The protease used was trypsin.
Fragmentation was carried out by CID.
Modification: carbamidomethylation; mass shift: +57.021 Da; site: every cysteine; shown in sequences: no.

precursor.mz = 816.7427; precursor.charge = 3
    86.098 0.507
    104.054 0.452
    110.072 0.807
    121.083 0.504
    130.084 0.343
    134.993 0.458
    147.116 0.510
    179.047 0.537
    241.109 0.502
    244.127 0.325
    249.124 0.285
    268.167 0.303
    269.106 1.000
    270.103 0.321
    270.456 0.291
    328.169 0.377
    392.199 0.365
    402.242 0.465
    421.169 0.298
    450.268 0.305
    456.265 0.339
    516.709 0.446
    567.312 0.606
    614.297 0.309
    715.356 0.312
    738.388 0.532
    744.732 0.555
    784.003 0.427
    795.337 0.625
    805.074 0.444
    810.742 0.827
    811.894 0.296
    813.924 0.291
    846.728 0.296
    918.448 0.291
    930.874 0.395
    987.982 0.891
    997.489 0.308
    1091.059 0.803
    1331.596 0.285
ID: none found
Precursor neutral mass: 2447.206 Da